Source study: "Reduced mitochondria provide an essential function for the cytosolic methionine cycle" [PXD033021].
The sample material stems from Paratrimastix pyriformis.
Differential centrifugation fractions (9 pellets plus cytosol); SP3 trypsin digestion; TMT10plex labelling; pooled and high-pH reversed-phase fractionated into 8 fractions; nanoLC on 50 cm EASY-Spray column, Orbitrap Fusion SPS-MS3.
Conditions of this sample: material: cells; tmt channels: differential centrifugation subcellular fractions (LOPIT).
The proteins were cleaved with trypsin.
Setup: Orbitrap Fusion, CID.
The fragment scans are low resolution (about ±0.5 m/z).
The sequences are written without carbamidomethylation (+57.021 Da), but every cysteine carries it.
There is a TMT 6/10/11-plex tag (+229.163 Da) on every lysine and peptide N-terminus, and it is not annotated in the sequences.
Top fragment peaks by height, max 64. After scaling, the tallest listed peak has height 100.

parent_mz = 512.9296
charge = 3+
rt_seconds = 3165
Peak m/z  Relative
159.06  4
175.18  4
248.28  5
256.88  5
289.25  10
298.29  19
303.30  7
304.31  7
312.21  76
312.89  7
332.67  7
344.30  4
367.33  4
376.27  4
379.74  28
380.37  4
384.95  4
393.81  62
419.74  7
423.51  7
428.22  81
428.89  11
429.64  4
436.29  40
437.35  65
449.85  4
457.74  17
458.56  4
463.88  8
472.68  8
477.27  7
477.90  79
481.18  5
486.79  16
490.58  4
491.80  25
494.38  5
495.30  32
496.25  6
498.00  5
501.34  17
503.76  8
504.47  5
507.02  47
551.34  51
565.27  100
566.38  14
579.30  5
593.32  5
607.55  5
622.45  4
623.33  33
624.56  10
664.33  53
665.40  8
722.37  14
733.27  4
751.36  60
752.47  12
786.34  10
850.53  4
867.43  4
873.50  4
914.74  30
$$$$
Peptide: HGAQYSVEFNR
Est. probability: 0.99
Modified residues: only the fixed ones
Molecular formula: C65[13C]4H102N19[15N]O20
Calculated monoisotopic mass: 1535.7684 Da
Mass error: -0.9 ppm
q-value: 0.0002
Source protein: Ubiquitin carboxyl-terminal hydrolase 47 (PAPYR_2406, A0ABQ8UQC4)
Position in protein: 804-814
Fragment matches: 175.18 is y1; 248.28 is b3++; 289.25 is y2; 312.21 is b4++; 332.67 is y5++; 376.27 is y6++; 393.81 is b5++; 428.22 is b6-H2O++; 436.29 is y3; 437.35 is b6++; 457.74 is y7++; 477.27 is b3-H2O; 477.90 is b7-H2O++; 486.79 is b7++; 495.30 is b3; 496.25 is b3 13C; 507.02 is p-H2O+++; 551.34 is b8++; 565.27 is y4; 566.38 is y4 13C; 623.33 is b4; 664.33 is y5; 665.40 is y5 13C; 751.36 is y6; 752.47 is y6 13C; 786.34 is b5; 873.50 is b6